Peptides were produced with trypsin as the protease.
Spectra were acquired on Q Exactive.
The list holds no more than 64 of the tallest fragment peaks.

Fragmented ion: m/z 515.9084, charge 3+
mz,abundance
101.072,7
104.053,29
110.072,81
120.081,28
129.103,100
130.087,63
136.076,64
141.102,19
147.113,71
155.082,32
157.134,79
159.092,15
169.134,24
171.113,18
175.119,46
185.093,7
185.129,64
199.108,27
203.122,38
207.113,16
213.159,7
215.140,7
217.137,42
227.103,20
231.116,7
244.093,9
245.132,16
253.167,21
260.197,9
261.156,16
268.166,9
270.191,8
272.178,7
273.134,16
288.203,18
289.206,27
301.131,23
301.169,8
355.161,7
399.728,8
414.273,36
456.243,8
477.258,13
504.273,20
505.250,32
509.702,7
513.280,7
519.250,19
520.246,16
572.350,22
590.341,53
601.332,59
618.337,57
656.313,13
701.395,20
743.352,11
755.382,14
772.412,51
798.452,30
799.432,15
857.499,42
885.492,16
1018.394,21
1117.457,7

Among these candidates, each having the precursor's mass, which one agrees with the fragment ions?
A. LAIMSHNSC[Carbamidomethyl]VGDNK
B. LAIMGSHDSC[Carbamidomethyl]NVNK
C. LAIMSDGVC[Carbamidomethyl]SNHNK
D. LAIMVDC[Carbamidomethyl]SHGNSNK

D (LAIMVDC[Carbamidomethyl]SHGNSNK).

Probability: 99%
Fragment assignments: 129.103 [y1-H2O+]; 110.072 [immonium H]; 157.134 [a2+]; 147.113 [y1+]; 185.129 [b2+]; 130.087 [y1-NH3+]; 104.053 [immonium M]; 1018.394 [y9+]; 519.250 [y5+]; 261.156 [y2+]; 656.313 [y6+]; 743.352 [y7+]; 509.702 [y9++]; 1117.457 [y10+]